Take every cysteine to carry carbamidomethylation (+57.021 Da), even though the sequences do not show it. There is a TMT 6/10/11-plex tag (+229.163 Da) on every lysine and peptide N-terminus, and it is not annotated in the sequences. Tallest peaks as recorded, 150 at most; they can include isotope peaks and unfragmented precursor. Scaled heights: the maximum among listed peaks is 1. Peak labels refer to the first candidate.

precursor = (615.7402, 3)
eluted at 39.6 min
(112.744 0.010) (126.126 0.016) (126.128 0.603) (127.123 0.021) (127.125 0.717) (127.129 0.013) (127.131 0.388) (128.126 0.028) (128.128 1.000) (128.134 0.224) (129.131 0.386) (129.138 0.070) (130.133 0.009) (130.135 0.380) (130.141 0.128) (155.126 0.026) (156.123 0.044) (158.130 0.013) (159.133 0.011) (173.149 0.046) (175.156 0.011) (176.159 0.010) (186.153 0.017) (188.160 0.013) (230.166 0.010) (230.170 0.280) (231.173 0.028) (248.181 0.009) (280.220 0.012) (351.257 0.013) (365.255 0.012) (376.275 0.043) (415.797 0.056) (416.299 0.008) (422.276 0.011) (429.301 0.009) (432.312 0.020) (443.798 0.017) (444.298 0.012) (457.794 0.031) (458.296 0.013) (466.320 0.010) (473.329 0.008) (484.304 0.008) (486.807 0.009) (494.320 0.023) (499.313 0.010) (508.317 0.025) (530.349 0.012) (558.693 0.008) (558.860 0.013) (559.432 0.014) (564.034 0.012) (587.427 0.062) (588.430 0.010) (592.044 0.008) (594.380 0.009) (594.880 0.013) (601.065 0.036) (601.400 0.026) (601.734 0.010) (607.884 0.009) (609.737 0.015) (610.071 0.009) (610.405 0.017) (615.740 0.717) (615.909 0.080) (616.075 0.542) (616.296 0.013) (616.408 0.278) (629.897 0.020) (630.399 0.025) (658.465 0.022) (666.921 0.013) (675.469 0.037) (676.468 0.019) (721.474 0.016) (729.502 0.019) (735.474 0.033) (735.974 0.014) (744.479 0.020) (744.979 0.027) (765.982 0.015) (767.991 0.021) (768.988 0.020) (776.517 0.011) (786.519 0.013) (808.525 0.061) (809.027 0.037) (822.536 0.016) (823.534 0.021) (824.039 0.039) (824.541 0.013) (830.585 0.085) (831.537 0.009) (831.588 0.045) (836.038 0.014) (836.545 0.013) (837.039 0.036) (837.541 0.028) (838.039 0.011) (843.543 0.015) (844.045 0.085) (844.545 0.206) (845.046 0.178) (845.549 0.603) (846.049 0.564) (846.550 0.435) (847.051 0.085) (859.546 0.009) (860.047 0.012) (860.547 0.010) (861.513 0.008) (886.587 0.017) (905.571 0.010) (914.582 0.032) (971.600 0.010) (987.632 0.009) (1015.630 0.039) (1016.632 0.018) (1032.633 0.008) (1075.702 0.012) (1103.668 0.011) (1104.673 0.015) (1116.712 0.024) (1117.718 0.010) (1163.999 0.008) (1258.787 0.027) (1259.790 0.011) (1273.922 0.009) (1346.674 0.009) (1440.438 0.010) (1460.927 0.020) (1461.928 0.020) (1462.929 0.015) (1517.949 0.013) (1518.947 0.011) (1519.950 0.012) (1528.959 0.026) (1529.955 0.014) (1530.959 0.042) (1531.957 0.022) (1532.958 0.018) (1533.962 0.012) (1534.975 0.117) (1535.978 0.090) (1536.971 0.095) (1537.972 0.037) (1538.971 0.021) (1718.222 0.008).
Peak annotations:
y1 +K: 376.275
y3 +PK: 830.585
y3(2+): 415.797
y4(2+) +T: 466.320
y6(2+) +GA: 530.349
y7 +G: 1116.712
y7(2+): 558.860
y8(2+) +A: 594.380
y9 +A: 1258.787
y9(2+): 629.897
b1 +K: 587.427
b2 +A: 658.465
b3 +A: 729.502
b3(2+): 365.255
b4 +G: 786.519
b5 +G: 843.543
b5(2+): 422.276
b6 +A: 914.582
b6(2+): 457.794
b7 +T: 1015.630
b7(2+): 508.317
b9(2+) +PK: 735.474
b7-H2O(2+): 499.313
a1: 559.432
a6: 886.587
a7: 987.632
parent-H2O(3+): 609.737
parent(3+): 615.740
cleaved tag: 230.170
tag reporter: 126.126
tag reporter: 126.128
tag reporter: 127.123
tag reporter: 127.125
tag reporter: 127.129
tag reporter: 127.131
tag reporter: 128.126
tag reporter: 128.128
tag reporter: 128.134
tag reporter: 129.131
tag reporter: 129.138
tag reporter: 130.133
tag reporter: 130.135
tag reporter: 130.141
cleaved tag iso1: 231.173
y3(2+) iso1: 416.299
b6(2+) iso1: 458.296
b1 iso1: 588.430
y8(2+) iso1: 594.880
parent-H2O(3+) iso1: 610.071
parent-H2O(3+) iso2: 610.405
parent(3+) iso1: 616.075
parent(3+) iso2: 616.408
y9(2+) iso1: 630.399
b9(2+) iso1: 735.974
y3 iso1: 831.588
b7 iso1: 1016.632
y7 iso1: 1117.718
y9 iso1: 1259.790
Hits:
- KAAGGATPKK [secure, 99%]
Protein match: Histone H1.2 (H1-2, P16403) | Position in protein: 140-149 | Taxon: Homo sapiens | Precursor neutral mass: 1844.199 Da | Order taken from the database: P8-K9

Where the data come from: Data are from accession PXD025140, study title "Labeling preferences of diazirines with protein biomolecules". The sample was taken from Homo sapiens. The study evaluates how alkyl and aryl diazirine photoaffinity probes label amino acids, single proteins and the whole cell proteome. Neuroblastoma cells were treated with a panel of diazirine probes, irradiated, and labelled proteins were click-tagged with biotin, enriched and quantified by TMT multiplexing. The sample: strain: SK-N-SH; material: cells; extract: streptavidin enrichment of probe-labelled proteins, tryptic peptides; fraction: fraction 4. Cleaved with trypsin. Fragment spectra were generated by HCD and measured on Orbitrap Fusion.